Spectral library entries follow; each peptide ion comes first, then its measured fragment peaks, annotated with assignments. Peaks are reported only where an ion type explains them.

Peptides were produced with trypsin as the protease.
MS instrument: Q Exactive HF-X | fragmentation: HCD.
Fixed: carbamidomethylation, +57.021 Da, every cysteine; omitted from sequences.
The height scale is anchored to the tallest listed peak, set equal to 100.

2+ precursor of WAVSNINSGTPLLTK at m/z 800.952
129.104 (I=15) y1-H2O, 147.115 (I=11) y1, 159.094 (I=23) immonium W, 187.110 (I=5) int VS, 202.085 (I=6) int SN
230.132 (I=30) a2, 230.154 (I=4) y2-H2O, 248.164 (I=19) y2, 258.127 (I=100) b2, 301.156 (I=5) int VSN
315.171 (I=4) int SNI, 357.197 (I=18) b3, 361.250 (I=11) y3, 426.217 (I=5) b4-H2O, 444.231 (I=4) b4
541.249 (I=9) b5-NH3, 571.389 (I=43) y5, 654.332 (I=7) b6-NH3, 671.363 (I=5) b6, 729.463 (I=13) y7
816.494 (I=18) y8, 913.519 (I=7) y9-NH3, 930.538 (I=51) y9, 1043.624 (I=16) y10, 1157.667 (I=12) y11
1227.685 (I=5) y12-NH3, 1244.701 (I=35) y12, 1343.775 (I=11) y13
Match probability: 0.99

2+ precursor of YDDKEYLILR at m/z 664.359
136.078 (I=70) immonium Y, 175.122 (I=40) y1, 244.133 (I=29) int DK, 251.106 (I=18) a2, 271.180 (I=6) y2-NH3
279.102 (I=20) b2, 288.207 (I=20) y2, 355.165 (I=6) int DKE-H2O, 373.177 (I=9) int DKE, 394.130 (I=16) b3
401.293 (I=22) y3, 467.796 (I=26) y7²⁺, 514.379 (I=33) y4, 516.304 (I=6) y8-H2O²⁺, 522.227 (I=7) b4
525.311 (I=48) y8²⁺, 582.825 (I=33) y9²⁺, 633.259 (I=10) b5-H2O, 651.270 (I=19) b5, 655.358 (I=20) prec-H2O²⁺
677.444 (I=88) y5, 788.478 (I=6) y6-H2O, 806.488 (I=100) y6, 927.419 (I=6) b7, 934.585 (I=18) y7
1049.615 (I=22) y8, 1164.640 (I=11) y9
Match probability: 0.99

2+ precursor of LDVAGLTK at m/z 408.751
129.104 (I=34) y1-H2O, 130.088 (I=16) y1-NH3, 143.120 (I=15) int VA-CO, 147.115 (I=36) y1, 171.116 (I=12) int VA
187.147 (I=36) int LT-CO, 197.132 (I=8) int LT-H2O, 201.126 (I=59) a2, 215.142 (I=11) int LT, 228.138 (I=13) int VAG
229.122 (I=65) b2, 230.153 (I=11) y2-H2O, 242.154 (I=7) int AGL, 248.164 (I=55) y2, 328.191 (I=7) b3
343.165 (I=15) int DVAG, 361.249 (I=8) y3, 418.272 (I=40) y4, 489.310 (I=73) y5, 588.380 (I=99) y6
685.399 (I=8) y7-H2O, 703.409 (I=100) y7
Match probability: 0.99